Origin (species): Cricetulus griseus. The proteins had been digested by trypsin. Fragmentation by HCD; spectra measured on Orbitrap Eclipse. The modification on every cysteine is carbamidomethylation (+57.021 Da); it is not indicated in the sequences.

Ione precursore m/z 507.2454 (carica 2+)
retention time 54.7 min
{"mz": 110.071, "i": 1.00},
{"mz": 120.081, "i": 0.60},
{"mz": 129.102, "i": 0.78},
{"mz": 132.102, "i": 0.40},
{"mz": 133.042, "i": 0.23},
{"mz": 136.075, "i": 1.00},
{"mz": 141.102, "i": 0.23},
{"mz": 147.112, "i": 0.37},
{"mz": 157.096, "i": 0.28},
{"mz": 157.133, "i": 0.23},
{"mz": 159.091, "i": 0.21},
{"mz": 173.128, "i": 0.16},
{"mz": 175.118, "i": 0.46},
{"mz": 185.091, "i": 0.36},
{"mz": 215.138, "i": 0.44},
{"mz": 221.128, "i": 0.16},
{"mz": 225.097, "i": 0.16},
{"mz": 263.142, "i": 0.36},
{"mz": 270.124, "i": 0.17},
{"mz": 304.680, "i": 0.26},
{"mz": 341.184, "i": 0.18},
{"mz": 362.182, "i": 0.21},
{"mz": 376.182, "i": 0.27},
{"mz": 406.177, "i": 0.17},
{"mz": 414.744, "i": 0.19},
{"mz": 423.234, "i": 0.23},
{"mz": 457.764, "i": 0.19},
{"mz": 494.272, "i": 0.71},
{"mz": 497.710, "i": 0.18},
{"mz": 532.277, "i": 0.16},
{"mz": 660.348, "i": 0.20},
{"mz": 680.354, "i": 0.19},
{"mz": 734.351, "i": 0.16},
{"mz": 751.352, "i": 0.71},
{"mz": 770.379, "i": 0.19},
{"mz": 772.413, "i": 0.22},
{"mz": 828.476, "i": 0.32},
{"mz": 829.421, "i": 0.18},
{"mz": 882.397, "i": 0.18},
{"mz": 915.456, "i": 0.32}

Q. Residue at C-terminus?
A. Leucine or isoleucine, i.e. L/I.

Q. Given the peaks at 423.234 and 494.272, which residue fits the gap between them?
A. Delta = 71.038; match: alanine (A) (residue mass 71.037).

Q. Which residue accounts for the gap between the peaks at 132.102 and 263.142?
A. Peak-to-peak difference 131.040; matches methionine (M), residue mass 131.040.

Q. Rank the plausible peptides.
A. LTHAAPCML
Confidence in the match: 0.98

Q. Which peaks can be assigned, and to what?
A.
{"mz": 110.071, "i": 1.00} [immonium H],
{"mz": 120.081, "i": 0.60} [none],
{"mz": 129.102, "i": 0.78} [none],
{"mz": 132.102, "i": 0.40} [y1],
{"mz": 133.042, "i": 0.23} [immonium C(cam)],
{"mz": 136.075, "i": 1.00} [none],
{"mz": 141.102, "i": 0.23} [none],
{"mz": 147.112, "i": 0.37} [none],
{"mz": 157.096, "i": 0.28} [none],
{"mz": 157.133, "i": 0.23} [none],
{"mz": 159.091, "i": 0.21} [none],
{"mz": 173.128, "i": 0.16} [none],
{"mz": 175.118, "i": 0.46} [none],
{"mz": 185.091, "i": 0.36} [none],
{"mz": 215.138, "i": 0.44} [b2],
{"mz": 221.128, "i": 0.16} [none],
{"mz": 225.097, "i": 0.16} [none],
{"mz": 263.142, "i": 0.36} [y2],
{"mz": 270.124, "i": 0.17} [none],
{"mz": 304.680, "i": 0.26} [none],
{"mz": 341.184, "i": 0.18} [none],
{"mz": 362.182, "i": 0.21} [none],
{"mz": 376.182, "i": 0.27} [b7²⁺],
{"mz": 406.177, "i": 0.17} [none],
{"mz": 414.744, "i": 0.19} [none],
{"mz": 423.234, "i": 0.23} [b4],
{"mz": 457.764, "i": 0.19} [none],
{"mz": 494.272, "i": 0.71} [b5],
{"mz": 497.710, "i": 0.18} [none],
{"mz": 532.277, "i": 0.16} [none],
{"mz": 660.348, "i": 0.20} [none],
{"mz": 680.354, "i": 0.19} [none],
{"mz": 734.351, "i": 0.16} [none],
{"mz": 751.352, "i": 0.71} [b7],
{"mz": 770.379, "i": 0.19} [none],
{"mz": 772.413, "i": 0.22} [none],
{"mz": 828.476, "i": 0.32} [none],
{"mz": 829.421, "i": 0.18} [none],
{"mz": 882.397, "i": 0.18} [b8],
{"mz": 915.456, "i": 0.32} [none]

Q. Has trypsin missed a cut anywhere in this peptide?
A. Missed sites: 0.

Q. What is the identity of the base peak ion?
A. m/z 110.071 is assigned as immonium H, that is, the immonium ion of histidine.

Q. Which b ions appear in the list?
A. b2, b4, b5, b7 and b8.